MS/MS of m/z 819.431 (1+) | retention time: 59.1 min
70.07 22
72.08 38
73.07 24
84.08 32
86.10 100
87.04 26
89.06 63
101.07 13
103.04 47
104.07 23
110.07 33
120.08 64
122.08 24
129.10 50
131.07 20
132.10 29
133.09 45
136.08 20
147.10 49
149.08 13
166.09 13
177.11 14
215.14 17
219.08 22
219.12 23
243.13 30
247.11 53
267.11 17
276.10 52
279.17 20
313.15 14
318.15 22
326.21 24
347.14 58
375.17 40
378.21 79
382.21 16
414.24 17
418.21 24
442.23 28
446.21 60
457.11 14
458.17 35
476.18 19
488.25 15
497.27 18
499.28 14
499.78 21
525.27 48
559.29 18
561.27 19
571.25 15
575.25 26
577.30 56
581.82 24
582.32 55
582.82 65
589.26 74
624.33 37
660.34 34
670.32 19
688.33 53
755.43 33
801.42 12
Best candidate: LEAGAM[Oxidation]VL
Certainty: firm, 98%
Not ruled out: none found
PTMs: oxidation on M6
Cleavages seen: 4 of 7
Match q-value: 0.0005
Peak assignments: 72.08 V immonium; 86.10 L/I immonium; 132.10 y1; 215.14 a2; 243.13 b2; 276.10 internal GAM[Oxidation]; 318.15 internal AM[Oxidation]V; 347.14 internal AGAM[Oxidation]; 375.17 internal GAM[Oxidation]V; 378.21 y3; 414.24 a5; 442.23 b5; 525.27 b6-CH4SO; 561.27 a6; 571.25 b6-H2O; 577.30 y6; 589.26 b6; 624.33 b7-CH4SO; 660.34 a7; 670.32 b7-H2O; 688.33 b7; 755.43 precursor-CH4SO; 801.42 precursor-H2O

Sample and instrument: The sample was taken from Homo sapiens. Sample details: strain: HMy2.C1R transfected with HLA-B*40:02; material: B lymphoblastoid cells; extract: HLA class I-bound peptides (W6/32 immunoaffinity, acid elution). Take into account that no protease digestion was applied to these peptides. The spectra come from Q Exactive, and fragmentation was by HCD.